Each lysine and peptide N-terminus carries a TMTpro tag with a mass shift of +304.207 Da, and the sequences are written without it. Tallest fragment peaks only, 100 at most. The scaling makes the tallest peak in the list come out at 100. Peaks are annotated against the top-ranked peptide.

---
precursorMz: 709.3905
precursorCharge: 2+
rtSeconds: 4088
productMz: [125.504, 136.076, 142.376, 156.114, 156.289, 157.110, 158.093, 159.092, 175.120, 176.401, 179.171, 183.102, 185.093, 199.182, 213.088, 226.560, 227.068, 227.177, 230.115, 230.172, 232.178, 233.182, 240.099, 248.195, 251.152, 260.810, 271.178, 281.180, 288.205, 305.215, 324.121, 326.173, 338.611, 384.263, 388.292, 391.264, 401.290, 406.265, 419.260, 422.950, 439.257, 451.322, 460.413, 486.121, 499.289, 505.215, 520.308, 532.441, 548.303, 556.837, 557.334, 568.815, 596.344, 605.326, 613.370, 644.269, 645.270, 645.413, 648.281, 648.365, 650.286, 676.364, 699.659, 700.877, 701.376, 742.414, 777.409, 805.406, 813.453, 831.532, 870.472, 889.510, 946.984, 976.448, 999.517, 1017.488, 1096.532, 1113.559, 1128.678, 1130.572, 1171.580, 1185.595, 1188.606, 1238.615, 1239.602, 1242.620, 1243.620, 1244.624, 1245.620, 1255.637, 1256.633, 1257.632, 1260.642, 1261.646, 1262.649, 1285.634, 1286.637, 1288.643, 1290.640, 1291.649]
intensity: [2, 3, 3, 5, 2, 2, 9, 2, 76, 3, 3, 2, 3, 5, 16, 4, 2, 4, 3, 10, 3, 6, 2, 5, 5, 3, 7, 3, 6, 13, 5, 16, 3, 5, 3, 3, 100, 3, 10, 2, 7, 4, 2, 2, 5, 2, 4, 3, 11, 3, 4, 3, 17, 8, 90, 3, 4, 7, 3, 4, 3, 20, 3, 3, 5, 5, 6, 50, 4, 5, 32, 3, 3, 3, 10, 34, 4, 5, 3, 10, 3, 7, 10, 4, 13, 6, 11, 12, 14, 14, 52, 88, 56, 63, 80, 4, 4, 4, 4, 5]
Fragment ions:
ion	m/z
y1	175.12
y2	288.21
y3	401.29
y5	613.37
y6	742.41
y7	813.45
y8	870.47
y9	999.52
b1	419.26
b2	548.30
b3	605.33
b4	676.36
b5	805.41
b7	1017.49
b8	1130.57
y1-H2O	157.11
y1-NH3	158.09
y2-NH3	271.18
y3-NH3	384.26
y4-NH3	499.29
y5-NH3	596.34
a1	391.26
a2	520.31
a4	648.37
a5	777.41
p-NH3^2+	700.88
int PD-CO	185.09
int LI-CO	199.18
int PD	213.09
int LI	227.18
int PDL	326.17
int PDLI	439.26
cleaved tag	305.22
p-NH3^2+ isotope	701.38
ID: NEGAEPDLIR
Estimated probability: 99%
Modified residues: only the fixed ones
Molecular formula: C54[13C]7H101N15[15N]2O21
Calculated mass: 1416.7533 Da
Precursor mass error: +9.2 ppm
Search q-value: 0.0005
Taxon: Mus musculus
Order not fixed by the main ion series: P6-D7

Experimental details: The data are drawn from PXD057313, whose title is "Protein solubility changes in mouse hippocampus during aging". Taxon: Mus musculus. Experimental condition: run type: fraction series; material: hippocampus; fraction: 15. Proteolysis: trypsin. Acquired on Orbitrap Exploris 480 with HCD.